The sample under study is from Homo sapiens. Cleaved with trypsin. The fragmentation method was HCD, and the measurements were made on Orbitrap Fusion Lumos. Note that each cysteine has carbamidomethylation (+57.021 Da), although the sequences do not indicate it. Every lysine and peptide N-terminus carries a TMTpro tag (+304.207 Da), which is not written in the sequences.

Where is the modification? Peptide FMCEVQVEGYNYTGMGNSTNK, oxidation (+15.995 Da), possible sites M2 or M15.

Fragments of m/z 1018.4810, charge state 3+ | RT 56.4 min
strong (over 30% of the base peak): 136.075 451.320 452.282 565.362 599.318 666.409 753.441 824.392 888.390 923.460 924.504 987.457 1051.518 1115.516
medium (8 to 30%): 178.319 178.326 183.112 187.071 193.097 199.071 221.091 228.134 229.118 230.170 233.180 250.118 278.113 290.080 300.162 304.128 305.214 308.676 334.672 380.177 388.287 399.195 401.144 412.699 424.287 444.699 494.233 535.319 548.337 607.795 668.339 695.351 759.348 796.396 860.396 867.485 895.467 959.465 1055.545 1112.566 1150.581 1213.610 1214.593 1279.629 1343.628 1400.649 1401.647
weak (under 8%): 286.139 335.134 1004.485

Looking at b4 at 888.390, b5 at 987.457 and b6 at 1115.516, the match is with M2, not with M15. M2 carries the modification: FM(+15.99)CEVQVEGYNYTGMGNSTNK.

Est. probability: 0.99
Fragment assignments: 136.08 -> immonium Y | 187.07 -> internal EG | 193.10 -> internal GY-CO | 221.09 -> internal GY | 228.13 -> internal VQ | 229.12 -> internal EV | 250.12 -> internal YN-CO | 278.11 -> internal YN | 286.14 -> internal VEG | 290.08 -> internal CE | 305.21 -> tag ion | 335.13 -> internal GYN | 424.29 -> a1 | 451.32 -> y1 | 452.28 -> b1 | 535.32 -> b2-CH4SO | 548.34 -> y2-NH3 | 565.36 -> y2 | 599.32 -> b2 | 666.41 -> y3 | 695.35 -> b3-CH4SO | 753.44 -> y4 | 759.35 -> b3 | 824.39 -> b4-CH4SO | 860.40 -> a4 | 867.49 -> y5 | 888.39 -> b4 | 923.46 -> b5-CH4SO | 924.50 -> y6 | 959.47 -> a5 | 987.46 -> b5 | 1051.52 -> b6-CH4SO | 1055.55 -> y7 | 1112.57 -> y8 | 1115.52 -> b6 | 1150.58 -> b7-CH4SO | 1213.61 -> y9 | 1214.59 -> b7 | 1279.63 -> b8-CH4SO | 1343.63 -> b8 | 1400.65 -> b9 | 1401.65 -> b9 13C